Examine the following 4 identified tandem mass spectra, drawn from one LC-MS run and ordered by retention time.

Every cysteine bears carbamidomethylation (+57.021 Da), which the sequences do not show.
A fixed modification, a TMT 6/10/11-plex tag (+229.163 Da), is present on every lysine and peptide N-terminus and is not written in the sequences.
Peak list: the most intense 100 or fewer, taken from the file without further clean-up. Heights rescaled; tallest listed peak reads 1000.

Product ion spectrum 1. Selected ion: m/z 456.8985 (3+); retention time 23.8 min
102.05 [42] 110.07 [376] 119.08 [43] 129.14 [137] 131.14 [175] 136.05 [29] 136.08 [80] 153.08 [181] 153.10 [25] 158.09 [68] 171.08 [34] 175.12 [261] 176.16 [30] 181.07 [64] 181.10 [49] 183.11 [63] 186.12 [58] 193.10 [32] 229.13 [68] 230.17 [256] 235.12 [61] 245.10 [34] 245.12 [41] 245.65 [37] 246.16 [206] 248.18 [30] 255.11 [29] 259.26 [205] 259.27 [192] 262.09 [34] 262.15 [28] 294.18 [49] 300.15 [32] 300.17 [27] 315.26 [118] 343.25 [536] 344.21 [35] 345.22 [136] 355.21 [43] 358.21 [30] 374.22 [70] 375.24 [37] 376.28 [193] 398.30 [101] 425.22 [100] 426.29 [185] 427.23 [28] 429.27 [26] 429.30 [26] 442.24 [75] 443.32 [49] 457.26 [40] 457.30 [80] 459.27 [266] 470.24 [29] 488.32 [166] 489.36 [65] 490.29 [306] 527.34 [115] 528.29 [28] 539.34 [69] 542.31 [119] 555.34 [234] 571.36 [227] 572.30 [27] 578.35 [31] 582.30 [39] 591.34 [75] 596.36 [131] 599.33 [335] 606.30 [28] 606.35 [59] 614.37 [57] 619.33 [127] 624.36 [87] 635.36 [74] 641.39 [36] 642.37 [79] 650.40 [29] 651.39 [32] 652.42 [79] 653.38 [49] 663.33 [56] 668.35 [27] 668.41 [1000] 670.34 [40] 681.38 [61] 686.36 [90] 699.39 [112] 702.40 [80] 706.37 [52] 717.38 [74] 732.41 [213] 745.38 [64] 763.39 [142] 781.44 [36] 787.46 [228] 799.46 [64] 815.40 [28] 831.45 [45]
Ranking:
* LM(+15.99)ESGM(+15.99)NVAR [confident, 99%]
Fragment matches: 102.05 is Imm-E | 129.14 is reporter | 131.14 is reporter | 158.09 is y1-NH3 | 175.12 is y1 | 229.13 is y2-NH3 | 230.17 is intact tag | 246.16 is y2 | 315.26 is a1 | 343.25 is b1 | 345.22 is y3 | 426.29 is b2-CH4SO | 442.24 is y4-NH3 | 459.27 is y4 | 490.29 is b2 | 542.31 is y5-CH4SO | 555.34 is b3-CH4SO | 591.34 is a3 | 599.33 is y6-CH4SO | 606.30 is y5 | 619.33 is b3 | 642.37 is b4-CH4SO | 663.33 is y6 | 686.36 is y7-CH4SO | 699.39 is b5-CH4SO | 706.37 is b4 | 745.38 is b5-H2O | 763.39 is b5 | 815.40 is y8-CH4SO

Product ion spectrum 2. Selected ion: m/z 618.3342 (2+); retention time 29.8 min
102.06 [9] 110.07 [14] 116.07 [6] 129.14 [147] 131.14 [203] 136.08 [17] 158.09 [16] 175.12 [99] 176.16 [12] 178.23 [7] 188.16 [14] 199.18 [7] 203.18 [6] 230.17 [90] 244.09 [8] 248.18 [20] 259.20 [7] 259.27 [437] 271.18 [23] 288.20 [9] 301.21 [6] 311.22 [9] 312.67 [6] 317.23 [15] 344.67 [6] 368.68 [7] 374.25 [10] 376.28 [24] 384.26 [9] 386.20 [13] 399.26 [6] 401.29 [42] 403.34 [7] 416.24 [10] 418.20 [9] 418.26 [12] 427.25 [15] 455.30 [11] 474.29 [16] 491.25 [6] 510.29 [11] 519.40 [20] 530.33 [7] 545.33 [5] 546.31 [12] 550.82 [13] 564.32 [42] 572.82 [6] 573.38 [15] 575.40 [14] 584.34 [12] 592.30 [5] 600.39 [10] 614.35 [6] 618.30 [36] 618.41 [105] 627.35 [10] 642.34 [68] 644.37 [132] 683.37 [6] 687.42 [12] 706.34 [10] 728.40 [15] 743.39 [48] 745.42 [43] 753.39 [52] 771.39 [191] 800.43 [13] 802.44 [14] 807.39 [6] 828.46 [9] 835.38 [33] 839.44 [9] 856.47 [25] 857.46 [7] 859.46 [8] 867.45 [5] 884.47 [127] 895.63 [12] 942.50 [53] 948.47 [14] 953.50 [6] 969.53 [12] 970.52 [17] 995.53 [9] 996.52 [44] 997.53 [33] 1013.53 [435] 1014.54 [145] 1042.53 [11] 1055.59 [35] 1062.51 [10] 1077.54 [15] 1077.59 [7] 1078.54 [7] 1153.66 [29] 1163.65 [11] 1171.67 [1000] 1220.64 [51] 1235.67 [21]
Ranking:
* GGM(+15.99)TNELIR [probable, 90%]
Fragment matches: 102.06 is Imm-E | 129.14 is reporter | 131.14 is reporter | 158.09 is y1-NH3 | 175.12 is y1 | 230.17 is intact tag | 259.20 is a1 | 271.18 is y2-NH3 | 288.20 is y2 | 384.26 is y3-NH3 | 401.29 is y3 | 427.25 is b3-CH4SO | 491.25 is b3 | 530.33 is y4 | 592.30 is b4 | 627.35 is y5-NH3 | 642.34 is b5-CH4SO | 644.37 is y5 | 706.34 is b5 | 728.40 is y6-NH3 | 745.42 is y6 | 771.39 is b6-CH4SO | 807.39 is a6 | 828.46 is y7-CH4SO | 835.38 is b6 | 884.47 is b7-CH4SO | 948.47 is b7 | 1235.67 is precursor

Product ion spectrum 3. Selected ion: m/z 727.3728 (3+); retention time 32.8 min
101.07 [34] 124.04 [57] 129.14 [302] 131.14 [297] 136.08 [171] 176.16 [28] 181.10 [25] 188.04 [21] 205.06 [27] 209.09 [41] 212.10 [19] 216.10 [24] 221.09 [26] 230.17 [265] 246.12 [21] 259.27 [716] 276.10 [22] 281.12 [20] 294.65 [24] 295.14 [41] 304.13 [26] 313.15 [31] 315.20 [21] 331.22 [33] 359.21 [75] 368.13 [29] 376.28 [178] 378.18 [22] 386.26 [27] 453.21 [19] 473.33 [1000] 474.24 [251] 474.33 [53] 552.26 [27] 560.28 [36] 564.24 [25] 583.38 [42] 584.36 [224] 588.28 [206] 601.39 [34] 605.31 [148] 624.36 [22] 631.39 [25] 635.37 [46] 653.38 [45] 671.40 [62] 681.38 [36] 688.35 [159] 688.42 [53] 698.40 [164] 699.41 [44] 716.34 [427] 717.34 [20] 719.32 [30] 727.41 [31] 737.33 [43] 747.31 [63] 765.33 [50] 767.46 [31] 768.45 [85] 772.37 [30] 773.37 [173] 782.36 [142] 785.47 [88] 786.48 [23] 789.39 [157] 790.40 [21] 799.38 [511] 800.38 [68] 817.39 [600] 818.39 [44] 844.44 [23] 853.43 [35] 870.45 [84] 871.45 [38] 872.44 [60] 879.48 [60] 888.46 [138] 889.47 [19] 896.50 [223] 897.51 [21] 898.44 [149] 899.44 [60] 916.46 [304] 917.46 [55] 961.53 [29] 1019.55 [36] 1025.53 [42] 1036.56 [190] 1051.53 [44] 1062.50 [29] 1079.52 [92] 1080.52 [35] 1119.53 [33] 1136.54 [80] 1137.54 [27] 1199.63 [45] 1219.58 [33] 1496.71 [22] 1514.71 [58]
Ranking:
* EDNQTVYGMQPSQPK [confident, 99%]
Fragment matches: 101.07 is Imm-Q | 129.14 is reporter | 131.14 is reporter | 136.08 is Imm-Y | 216.10 is int SQ | 221.09 is int YG | 230.17 is intact tag | 295.14 is int QPS-H2O | 313.15 is int QPS | 331.22 is a1 | 359.21 is b1 | 376.28 is y1 | 473.33 is y2 | 474.24 is b2 | 474.33 is y2 13C | 560.28 is a3 | 583.38 is y3-H2O | 584.36 is y3-NH3 | 588.28 is b3 | 601.39 is y3 | 671.40 is y4-NH3 | 688.35 is a4 | 688.42 is y4 | 716.34 is b4 | 717.34 is b4 13C | 767.46 is y5-H2O | 768.45 is y5-NH3 | 785.47 is y5 | 786.48 is y5 13C | 789.39 is a5 | 790.40 is a5 13C | 799.38 is b5-H2O | 800.38 is b5-H2O 13C | 817.39 is b5 | 818.39 is b5 13C | 888.46 is a6 | 889.47 is a6 13C | 896.50 is y6-NH3 | 897.51 is y6-NH3 13C | 898.44 is b6-H2O | 899.44 is b6-H2O 13C | 916.46 is b6 | 917.46 is b6 13C | 1051.53 is a7 | 1062.50 is b7-NH3 | 1079.52 is b7 | 1080.52 is b7 13C | 1119.53 is b8-NH3 | 1136.54 is b8 | 1137.54 is b8 13C

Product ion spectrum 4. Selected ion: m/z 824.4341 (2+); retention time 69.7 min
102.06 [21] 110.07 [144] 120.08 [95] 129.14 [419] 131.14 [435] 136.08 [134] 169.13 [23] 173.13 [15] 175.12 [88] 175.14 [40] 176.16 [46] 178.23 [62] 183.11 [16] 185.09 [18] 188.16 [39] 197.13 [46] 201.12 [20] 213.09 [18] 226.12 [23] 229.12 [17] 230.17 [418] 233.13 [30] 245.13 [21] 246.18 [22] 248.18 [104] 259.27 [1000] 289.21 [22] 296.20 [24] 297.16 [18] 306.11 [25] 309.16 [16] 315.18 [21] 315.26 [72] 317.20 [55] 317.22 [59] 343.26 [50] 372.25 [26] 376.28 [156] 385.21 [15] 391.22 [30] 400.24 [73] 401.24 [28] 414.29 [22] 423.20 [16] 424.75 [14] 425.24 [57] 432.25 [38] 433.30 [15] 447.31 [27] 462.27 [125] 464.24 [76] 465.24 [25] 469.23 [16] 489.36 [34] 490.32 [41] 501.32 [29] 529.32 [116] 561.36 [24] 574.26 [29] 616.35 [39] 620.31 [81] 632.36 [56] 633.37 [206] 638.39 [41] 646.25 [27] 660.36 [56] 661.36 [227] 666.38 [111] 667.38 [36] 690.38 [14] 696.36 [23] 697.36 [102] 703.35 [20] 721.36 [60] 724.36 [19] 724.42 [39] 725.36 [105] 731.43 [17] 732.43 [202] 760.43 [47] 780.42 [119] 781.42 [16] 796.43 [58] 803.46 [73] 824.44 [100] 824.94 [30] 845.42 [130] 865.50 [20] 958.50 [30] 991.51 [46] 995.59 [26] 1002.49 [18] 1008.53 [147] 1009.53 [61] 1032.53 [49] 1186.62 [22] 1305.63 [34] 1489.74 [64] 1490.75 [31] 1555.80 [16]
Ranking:
* IASDNDILDSISR [probable, 90%]
Fragment matches: 129.14 is reporter | 131.14 is reporter | 175.12 is y1 | 230.17 is intact tag | 245.13 is y2-NH3 | 315.26 is a1 | 343.26 is b1 | 414.29 is b2 | 462.27 is y4 | 501.32 is b3 | 616.35 is b4 | 690.38 is y6 | 803.46 is y7 | 824.44 is precursor++ | 824.94 is precursor++ 13C | 845.42 is b6 | 958.50 is b7 | 1032.53 is y9 | 1186.62 is b9 | 1305.63 is y12

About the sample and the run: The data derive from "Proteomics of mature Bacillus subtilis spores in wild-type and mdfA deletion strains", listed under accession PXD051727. The sample material stems from Bacillus subtilis PY79. The sample: strain: PY79; material: mature spores; extract: high pH reversed-phase peptide fraction; fraction: 2. Cleaved with trypsin. Note that the instrument was Orbitrap Fusion.